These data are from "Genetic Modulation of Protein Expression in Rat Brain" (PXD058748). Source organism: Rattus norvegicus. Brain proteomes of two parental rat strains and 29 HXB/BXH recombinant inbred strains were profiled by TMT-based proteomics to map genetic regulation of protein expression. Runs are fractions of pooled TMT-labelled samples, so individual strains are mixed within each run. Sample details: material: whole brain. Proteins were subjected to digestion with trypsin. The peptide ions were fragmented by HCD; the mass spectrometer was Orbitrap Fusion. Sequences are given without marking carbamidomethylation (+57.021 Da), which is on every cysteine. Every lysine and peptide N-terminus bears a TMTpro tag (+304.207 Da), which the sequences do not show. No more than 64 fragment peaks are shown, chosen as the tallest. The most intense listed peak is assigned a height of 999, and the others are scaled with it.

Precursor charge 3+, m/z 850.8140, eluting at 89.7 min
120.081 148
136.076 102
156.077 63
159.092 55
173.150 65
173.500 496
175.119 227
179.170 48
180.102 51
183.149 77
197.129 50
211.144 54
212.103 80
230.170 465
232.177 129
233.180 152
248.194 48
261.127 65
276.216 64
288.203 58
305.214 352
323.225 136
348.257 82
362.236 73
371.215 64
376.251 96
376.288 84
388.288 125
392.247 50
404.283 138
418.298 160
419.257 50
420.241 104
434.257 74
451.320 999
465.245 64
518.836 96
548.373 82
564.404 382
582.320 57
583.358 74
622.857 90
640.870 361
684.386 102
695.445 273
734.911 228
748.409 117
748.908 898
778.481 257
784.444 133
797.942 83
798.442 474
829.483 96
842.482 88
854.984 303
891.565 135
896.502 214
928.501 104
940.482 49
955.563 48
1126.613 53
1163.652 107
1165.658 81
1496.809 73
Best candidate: GKIEEDSEVLM[Oxidation]MIK (99%)
Mods: oxidation on M11; Chemical formula: C93[13C]21H195N19[15N]6O34S2; Theoretical neutral mass: 2549.4266 Da; Precursor mass error: -2.5 ppm; Intensity explained: 52%; Backbone bonds with an ion: 11 of 13; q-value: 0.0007; Organism: Rattus norvegicus; Observed mass: 2549.420 Da
Annotated peaks: internal LM[Oxidation] = 261.13, whole tag = 305.21, b1 = 362.24, y1 = 451.32, b4^2 = 518.84, y2 = 564.40, b5^2 = 583.36, b6^2 = 640.87, b7^2 = 684.39, y3 = 695.45, b8^2 = 748.91, y4-CH4SO = 778.48, b9^2 = 798.44, prec-CH4SO^3 = 829.48, y4 = 842.48, b10^2 = 854.98, y5-CH4SO = 891.57, b11^2 = 928.50, y5 = 955.56, y7-H2O = 1165.66, b8 = 1496.81